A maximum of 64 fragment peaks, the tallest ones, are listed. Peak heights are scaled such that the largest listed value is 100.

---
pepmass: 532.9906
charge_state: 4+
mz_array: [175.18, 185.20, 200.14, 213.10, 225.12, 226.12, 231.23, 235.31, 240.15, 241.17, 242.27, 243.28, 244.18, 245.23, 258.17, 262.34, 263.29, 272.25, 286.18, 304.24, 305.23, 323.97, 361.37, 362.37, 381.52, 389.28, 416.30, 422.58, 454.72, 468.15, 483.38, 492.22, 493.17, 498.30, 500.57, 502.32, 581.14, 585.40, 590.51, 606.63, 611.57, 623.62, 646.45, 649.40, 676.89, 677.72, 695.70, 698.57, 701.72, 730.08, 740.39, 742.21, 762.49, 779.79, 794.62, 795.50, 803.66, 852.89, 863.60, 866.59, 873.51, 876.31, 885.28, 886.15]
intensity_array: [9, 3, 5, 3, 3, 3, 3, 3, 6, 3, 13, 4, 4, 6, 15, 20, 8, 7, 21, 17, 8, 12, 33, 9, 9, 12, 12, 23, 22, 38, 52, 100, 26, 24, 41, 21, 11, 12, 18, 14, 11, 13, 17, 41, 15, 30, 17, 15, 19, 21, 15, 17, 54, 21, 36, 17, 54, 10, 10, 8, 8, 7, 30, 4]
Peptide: no peptide assigned

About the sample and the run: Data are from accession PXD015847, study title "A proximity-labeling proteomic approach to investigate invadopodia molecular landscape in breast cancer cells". Sampled organism(s): Homo sapiens. The sample: strain: MDA-MB-231; material: cells; extract: avidin pulldown of biotinylated proteins. Proteins were subjected to digestion with trypsin. Run on LTQ Orbitrap Velos. The fragment scans are low resolution (about ±0.5 m/z).